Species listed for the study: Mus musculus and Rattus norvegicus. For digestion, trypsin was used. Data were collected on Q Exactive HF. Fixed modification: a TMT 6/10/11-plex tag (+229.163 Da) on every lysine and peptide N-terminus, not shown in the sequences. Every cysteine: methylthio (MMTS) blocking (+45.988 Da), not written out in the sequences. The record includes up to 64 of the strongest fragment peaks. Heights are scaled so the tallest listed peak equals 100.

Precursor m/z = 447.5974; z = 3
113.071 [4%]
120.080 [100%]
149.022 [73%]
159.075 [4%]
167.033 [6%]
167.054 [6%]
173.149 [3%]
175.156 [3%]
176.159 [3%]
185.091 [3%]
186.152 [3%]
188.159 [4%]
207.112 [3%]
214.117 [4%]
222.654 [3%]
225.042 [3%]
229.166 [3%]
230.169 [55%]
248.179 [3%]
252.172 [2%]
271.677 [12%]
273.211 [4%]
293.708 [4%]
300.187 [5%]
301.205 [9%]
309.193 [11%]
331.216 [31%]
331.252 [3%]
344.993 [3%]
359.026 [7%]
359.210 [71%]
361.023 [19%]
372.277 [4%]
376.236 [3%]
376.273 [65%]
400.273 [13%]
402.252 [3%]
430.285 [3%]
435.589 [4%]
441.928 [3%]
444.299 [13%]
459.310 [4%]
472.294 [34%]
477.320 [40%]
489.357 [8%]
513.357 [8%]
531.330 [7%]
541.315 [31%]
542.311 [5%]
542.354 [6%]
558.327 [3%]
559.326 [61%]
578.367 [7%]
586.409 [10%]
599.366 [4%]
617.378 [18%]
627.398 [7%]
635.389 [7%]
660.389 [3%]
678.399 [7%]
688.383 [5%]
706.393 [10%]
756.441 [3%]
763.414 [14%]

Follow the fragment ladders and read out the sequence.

The precursor at m/z 447.5974 with charge 3+ has a neutral mass of 1339.770 Da.

Here is the y series, read from the C-terminus and starting from water plus a proton (19.018):
y1 376.273: +357.255 = K(+229.16)
y2 477.320: +101.047 = T
y3 578.367: +101.047 = T
y4 635.389: +57.022 = G
What is left from the last y ion to MH+: 705.39 = a stretch that the mass alone does not identify

Beginning at a proton (1.007), read the b ions from the N-terminus:
b1 359.210: +358.203 = E with the terminal +229.16
b2 472.294: +113.084 = L/I
b3 559.326: +87.032 = S
b4 706.393: +147.067 = F
b5 763.414: +57.021 = G
From the last b ion up to MH+ less water: 559.35 = a stretch that the mass alone does not identify

The sequence assigned to this spectrum is EISFGTTK, and its computed mass is 1339.775 Da. The ladders do not distinguish L from I.

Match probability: 99%
Fragment annotation: Imm-F (120.080), int. GT (159.075), whole tag (230.169), y4-H2O++ (309.193), a1+ (331.216), b1+ (359.210), y1+ (376.273), a2+ (444.299), y2-H2O+ (459.310), b2+ (472.294), y2+ (477.320), a3+ (531.330), b3-H2O+ (541.315), b3+ (559.326), y3+ (578.367), y4-H2O+ (617.378), y4+ (635.389), a4+ (678.399), b4-H2O+ (688.383), b4+ (706.393), b5+ (763.414)